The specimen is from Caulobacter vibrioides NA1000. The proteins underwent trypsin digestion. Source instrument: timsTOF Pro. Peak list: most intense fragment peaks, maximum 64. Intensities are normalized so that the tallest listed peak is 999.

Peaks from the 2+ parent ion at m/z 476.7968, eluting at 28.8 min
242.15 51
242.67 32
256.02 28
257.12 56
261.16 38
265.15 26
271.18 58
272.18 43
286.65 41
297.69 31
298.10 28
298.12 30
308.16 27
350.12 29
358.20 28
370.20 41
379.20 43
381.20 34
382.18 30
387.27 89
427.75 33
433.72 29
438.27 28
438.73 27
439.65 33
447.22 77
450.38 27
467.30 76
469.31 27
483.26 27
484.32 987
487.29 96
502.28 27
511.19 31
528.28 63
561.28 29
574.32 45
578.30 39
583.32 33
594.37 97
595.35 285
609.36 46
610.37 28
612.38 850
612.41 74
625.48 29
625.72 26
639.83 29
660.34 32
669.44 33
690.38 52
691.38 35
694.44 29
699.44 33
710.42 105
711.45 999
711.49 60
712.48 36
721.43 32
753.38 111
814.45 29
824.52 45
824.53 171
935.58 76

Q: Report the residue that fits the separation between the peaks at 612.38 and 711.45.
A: A gap of 99.07 fits valine (V), residue mass 99.07.

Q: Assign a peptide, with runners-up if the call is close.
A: GAIVQPVLR
Probability correct: 99%

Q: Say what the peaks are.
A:
| m/z | ion |
|---|---|
| 387.27 | y(3) |
| 484.32 | y(4) |
| 242.67 | y(4)^2 |
| 612.38 | y(5) |
| 711.45 | y(6) |
| 824.53 | y(7) |
| 242.15 | b(3) |
| 271.18 | y(2)-NH3 |
| 467.30 | y(4)-NH3 |
| 595.35 | y(5)-NH3 |

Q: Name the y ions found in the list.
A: y3, y4, y5, y6 and y7.

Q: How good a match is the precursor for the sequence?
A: The computed m/z is 476.8006; the error is therefore -7.9 ppm.

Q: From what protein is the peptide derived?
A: Tetratricopeptide repeat family protein (CCNA_01396, A0A0H3C996), residues 165 to 173.

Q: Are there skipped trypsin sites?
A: It has none.